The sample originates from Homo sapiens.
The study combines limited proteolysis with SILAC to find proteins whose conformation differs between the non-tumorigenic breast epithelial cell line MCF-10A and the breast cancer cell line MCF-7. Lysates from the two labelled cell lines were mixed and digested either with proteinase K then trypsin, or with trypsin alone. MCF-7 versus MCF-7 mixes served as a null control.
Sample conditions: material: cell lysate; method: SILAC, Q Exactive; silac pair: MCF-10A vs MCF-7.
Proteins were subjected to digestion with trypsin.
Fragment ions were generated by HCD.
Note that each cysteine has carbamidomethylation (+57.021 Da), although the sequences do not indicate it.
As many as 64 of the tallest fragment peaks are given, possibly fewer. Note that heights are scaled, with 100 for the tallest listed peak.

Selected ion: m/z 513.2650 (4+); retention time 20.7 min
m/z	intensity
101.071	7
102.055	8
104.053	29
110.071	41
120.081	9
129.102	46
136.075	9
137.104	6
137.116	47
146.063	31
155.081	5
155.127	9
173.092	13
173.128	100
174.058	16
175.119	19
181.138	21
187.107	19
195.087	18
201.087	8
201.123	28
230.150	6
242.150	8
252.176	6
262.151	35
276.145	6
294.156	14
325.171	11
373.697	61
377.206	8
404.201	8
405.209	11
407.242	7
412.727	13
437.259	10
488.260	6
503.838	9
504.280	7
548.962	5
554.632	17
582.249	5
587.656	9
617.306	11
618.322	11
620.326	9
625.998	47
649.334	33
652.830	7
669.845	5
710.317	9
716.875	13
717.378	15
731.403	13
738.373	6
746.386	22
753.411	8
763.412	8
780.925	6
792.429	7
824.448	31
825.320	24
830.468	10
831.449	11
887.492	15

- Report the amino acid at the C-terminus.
  Arginine [R].

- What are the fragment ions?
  [(175.119, "y1"), (405.209, "y3"), (504.280, "y4"), (652.830, "y11^2"), (716.875, "y12^2"), (780.925, "y13^2"), (831.449, "y14^2"), (554.632, "y14^3"), (587.656, "y15^3"), (625.998, "y16^3"), (746.386, "b6"), (373.697, "b6^2"), (102.055, "imm E"), (104.053, "imm M"), (717.378, "y12^2 M+1")]

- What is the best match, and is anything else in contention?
  [Carbamyl]-MDVTKKNKRDGTEVTER
Reliability: confident, 99%
Competing matches: none

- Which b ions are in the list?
  b6.

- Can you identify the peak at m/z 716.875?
  Assignment for m/z 716.875: y12^2, i.e. the last 12 residues (KNKRDGTEVTER), charge 2+.

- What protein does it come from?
  Collagen alpha-1(XVII) chain (COL17A1, Q9UMD9), residues 1 to 17.

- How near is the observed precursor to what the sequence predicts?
  The m/z should be 513.2641 in theory, so the error is +1.7 ppm.